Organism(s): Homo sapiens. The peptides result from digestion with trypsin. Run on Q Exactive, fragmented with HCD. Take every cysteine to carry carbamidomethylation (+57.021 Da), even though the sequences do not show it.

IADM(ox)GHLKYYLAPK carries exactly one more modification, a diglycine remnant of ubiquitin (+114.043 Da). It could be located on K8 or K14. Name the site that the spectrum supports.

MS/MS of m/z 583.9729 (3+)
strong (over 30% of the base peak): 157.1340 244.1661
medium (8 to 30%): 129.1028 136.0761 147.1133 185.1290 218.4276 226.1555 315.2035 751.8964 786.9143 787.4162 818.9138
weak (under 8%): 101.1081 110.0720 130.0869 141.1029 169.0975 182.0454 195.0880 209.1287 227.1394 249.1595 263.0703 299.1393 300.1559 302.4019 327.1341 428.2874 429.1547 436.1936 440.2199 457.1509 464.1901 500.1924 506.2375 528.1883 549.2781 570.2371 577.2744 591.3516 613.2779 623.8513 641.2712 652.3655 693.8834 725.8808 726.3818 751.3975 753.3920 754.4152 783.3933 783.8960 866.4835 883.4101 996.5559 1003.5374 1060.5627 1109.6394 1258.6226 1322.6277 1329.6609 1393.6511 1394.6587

The assignment to K8 agrees with y1 at 147.1133, y2 at 244.1661 and y3 at 315.2035, while the assignment to K14 does not. The location is K8: IADM(ox)GHLK(gg)YYLAPK.

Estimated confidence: 99%
Fragment annotation: Imm-K = 101.1081, Imm-H = 110.0720, y1-H2O = 129.1028, y1-NH3 = 130.0869, Imm-Y = 136.0761, internal AP-CO = 141.1029, y1 = 147.1133, a2 = 157.1340, internal AP = 169.0975, b2 = 185.1290, internal GH = 195.0880, y2-H2O = 226.1555, y2-NH3 = 227.1394, y2 = 244.1661, internal DM(ox) = 263.0703, internal YY-CO = 299.1393, b3 = 300.1559, y3 = 315.2035, internal YY = 327.1341, y4 = 428.2874, internal YYL = 440.2199, internal DM(ox)GH = 457.1509, b6-CH4SO = 577.2744, y5 = 591.3516, a6 = 613.2779, y9^2 = 623.8513, b6 = 641.2712, y10^2 = 652.3655, y11-CH4SO^2 = 693.8834, y11^2 = 725.8808, y11^2+i = 726.3818, y12-CH4SO^2 = 751.3975, y12-CH4SO^2+i = 751.8964, y6 = 754.4152, y12^2 = 783.3933, y12^2+i = 783.8960, y13-CH4SO^2 = 786.9143, y13-CH4SO^2+i = 787.4162, y13^2 = 818.9138, y7 = 996.5559, y8 = 1109.6394, b10-CH4SO = 1258.6226, b10 = 1322.6277